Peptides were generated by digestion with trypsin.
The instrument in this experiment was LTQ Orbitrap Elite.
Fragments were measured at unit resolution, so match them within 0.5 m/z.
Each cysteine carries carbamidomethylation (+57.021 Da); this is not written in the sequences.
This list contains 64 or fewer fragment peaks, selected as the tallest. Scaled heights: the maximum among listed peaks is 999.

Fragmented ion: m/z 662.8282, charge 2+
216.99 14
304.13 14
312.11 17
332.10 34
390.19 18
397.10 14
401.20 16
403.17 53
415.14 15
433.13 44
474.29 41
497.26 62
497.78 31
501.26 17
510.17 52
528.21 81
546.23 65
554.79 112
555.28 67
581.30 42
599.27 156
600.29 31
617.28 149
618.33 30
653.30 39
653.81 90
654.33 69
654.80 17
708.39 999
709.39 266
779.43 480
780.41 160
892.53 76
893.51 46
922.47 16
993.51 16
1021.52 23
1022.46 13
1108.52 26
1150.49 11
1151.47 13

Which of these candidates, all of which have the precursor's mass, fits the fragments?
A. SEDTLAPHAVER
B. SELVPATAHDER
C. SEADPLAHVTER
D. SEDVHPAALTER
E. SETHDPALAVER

A, sequence SEDTLAPHAVER. The b and y ion matches total 19 for A, 7 for B, 8 for C, 9 for D and 9 for E.

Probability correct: 99%
Fragment ions: 403.17 is y3, 474.29 is y4, 708.39 is y6, 779.43 is y7, 892.53 is y8, 497.26 is y9^2, 1108.52 is y10, 554.79 is y10^2, 332.10 is b3, 433.13 is b4, 546.23 is b5, 617.28 is b6, 922.47 is b9, 1021.52 is b10, 1150.49 is b11, 415.14 is b4-H2O, 528.21 is b5-H2O, 599.27 is b6-H2O, 653.81 is precursor-H2O^2, 618.33 is b6 isotope, 709.39 is y6 isotope, 780.41 is y7 isotope, 893.51 is y8 isotope, 1022.46 is b10 isotope